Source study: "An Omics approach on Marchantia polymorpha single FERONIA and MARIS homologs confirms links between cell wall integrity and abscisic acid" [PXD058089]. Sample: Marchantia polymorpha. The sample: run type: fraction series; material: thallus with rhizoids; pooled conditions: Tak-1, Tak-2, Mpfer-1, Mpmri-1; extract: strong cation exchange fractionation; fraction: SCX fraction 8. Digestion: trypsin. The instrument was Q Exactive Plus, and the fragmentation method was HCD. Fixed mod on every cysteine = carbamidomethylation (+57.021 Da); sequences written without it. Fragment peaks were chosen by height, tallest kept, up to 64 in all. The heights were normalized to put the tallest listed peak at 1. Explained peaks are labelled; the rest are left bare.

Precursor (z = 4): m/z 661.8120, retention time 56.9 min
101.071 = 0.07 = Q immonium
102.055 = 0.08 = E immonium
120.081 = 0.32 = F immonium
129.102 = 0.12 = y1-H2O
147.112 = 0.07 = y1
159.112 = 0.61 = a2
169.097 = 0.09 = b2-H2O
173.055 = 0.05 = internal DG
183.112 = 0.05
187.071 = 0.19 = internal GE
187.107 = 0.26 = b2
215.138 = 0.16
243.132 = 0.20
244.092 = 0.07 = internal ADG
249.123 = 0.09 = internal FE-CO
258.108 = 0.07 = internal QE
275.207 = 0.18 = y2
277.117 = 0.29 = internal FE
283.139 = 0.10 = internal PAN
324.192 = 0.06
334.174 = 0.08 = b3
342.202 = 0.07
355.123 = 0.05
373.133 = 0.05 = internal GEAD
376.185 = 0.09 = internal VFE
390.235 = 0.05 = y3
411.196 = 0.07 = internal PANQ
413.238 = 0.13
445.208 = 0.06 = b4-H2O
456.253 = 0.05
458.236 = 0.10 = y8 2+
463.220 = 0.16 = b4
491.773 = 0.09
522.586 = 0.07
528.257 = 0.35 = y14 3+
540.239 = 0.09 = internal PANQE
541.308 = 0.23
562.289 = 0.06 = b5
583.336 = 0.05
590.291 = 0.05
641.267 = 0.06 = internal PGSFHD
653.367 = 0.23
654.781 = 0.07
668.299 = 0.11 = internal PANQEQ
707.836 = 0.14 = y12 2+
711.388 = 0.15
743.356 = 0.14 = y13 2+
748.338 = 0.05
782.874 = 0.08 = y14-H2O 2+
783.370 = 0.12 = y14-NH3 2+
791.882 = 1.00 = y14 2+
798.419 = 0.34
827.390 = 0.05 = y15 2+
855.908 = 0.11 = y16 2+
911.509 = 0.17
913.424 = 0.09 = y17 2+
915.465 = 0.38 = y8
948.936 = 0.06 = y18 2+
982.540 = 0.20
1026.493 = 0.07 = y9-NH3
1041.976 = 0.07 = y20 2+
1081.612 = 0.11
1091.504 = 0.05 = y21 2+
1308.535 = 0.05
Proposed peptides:
- SVFEVGEADGAPANQEQPGSFHDKK | 0.99
Modified residues: none
Molecular formula: C114H170N32O41
Calculated monoisotopic mass: 2643.2201 Da
Mass error: -0.5 ppm
Share of listed intensity explained: 71%
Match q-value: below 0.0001
Order not fixed by the main ion series: S1-V2, G6-E7, N14-Q17, P18-H22